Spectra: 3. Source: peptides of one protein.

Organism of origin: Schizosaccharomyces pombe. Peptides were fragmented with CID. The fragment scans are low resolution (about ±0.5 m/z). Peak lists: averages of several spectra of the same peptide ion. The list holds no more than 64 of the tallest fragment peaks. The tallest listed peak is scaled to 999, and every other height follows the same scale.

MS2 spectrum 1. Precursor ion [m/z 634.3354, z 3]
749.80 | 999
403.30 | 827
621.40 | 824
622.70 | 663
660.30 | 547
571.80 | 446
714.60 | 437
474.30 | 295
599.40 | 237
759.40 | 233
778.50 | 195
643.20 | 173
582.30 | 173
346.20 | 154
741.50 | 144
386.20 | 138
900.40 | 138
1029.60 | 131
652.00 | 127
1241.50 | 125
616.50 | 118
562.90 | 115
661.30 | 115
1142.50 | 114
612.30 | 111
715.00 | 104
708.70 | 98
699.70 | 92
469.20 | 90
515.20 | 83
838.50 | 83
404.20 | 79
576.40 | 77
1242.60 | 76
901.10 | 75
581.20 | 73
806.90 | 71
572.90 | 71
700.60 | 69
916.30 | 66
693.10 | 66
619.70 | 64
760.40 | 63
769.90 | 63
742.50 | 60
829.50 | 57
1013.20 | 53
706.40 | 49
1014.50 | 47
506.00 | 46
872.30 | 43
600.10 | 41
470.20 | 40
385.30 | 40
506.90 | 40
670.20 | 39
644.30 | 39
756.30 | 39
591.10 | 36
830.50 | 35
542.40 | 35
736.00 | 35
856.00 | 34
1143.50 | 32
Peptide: QEEVIPYGLLVWAGGNR
Reliability: 0.99
Ion assignments: 346.20 y3, 403.30 y4, 474.30 y5, 660.30 y6, 759.40 y7, 652.00 y12++, 708.70 y13++, 599.40 b5, 916.30 b8, 1029.60 b9, 515.20 b9++, 1142.50 b10, 571.80 b10++, 1241.50 b11, 621.40 b11++, 714.60 b12++, 749.80 b13++, 778.50 b14++, 806.90 b15++, 385.30 y4-H2O, 386.20 y4-NH3, 469.20 b4-NH3, 582.30 b5-NH3, 562.90 b10-H2O++, 612.30 b11-H2O++, 404.20 y4 13C, 661.30 y6 13C, 760.40 y7 13C, 1143.50 b10 13C, 1242.60 b11 13C

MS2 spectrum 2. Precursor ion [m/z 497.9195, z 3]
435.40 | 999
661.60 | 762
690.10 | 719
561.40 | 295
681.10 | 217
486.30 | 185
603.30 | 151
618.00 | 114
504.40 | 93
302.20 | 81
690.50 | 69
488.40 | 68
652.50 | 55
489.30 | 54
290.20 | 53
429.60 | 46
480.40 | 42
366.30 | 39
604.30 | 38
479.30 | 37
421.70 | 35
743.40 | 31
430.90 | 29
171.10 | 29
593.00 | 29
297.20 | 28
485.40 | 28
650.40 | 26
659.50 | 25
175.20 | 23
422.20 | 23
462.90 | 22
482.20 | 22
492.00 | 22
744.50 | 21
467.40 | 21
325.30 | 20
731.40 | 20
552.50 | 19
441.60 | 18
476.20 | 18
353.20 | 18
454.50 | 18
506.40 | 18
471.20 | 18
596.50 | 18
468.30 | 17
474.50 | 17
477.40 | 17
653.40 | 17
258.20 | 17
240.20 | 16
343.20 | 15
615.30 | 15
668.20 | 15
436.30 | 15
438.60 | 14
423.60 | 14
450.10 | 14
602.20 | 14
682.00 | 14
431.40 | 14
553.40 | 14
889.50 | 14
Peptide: LGSLNFEKPSEDR
Reliability: 0.99
Ion assignments: 175.20 y1, 290.20 y2, 603.30 y5, 302.20 y5++, 366.30 y6++, 430.90 y7++, 504.40 y8++, 561.40 y9++, 618.00 y10++, 661.60 y11++, 690.10 y12++, 171.10 b2, 659.50 b12++, 435.40 y11-H2O+++, 681.10 y12-H2O++, 743.40 b7-H2O, 604.30 y5 13C

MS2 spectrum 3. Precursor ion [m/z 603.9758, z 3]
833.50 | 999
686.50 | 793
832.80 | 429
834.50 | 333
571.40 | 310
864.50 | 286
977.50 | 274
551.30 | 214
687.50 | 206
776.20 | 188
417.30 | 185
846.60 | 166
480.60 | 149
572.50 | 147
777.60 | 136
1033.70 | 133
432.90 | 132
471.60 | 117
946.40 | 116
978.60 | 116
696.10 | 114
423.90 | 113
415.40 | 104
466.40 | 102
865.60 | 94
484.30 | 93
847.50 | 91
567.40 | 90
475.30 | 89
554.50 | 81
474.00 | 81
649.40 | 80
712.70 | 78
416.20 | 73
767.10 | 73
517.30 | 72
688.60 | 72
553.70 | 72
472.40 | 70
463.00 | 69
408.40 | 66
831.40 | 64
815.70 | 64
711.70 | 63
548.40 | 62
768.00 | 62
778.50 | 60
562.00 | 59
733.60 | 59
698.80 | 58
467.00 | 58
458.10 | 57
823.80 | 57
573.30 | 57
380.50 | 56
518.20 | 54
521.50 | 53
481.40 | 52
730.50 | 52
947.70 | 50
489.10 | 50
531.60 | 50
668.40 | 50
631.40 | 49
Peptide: LRDYTQSLFDSSHIK
Reliability: 0.99
Ion assignments: 484.30 y4, 571.40 y5, 686.50 y6, 833.50 y7, 417.30 y7++, 946.40 y8, 474.00 y8++, 1033.70 y9, 517.30 y9++, 548.40 b4, 649.40 b5, 777.60 b6, 864.50 b7, 432.90 b7++, 977.50 b8, 776.20 b13++, 832.80 b14++, 466.40 y4-H2O, 668.40 y6-H2O, 631.40 b5-H2O, 423.90 b7-H2O++, 572.50 y5 13C, 687.50 y6 13C, 778.50 b6 13C, 834.50 y7 13C, 865.60 b7 13C, 978.60 b8 13C

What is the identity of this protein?
Probable NADH-ubiquinone oxidoreductase C3A11.07, mitochondrial (SPAC3A11.07, O14121).

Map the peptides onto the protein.
LRDYTQSLFDSSHIK (311-325), QEEVIPYGLLVWAGGNR (352-368), LGSLNFEKPSEDR (435-447).

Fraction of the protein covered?
That is 45 of 551 residues, so 8%.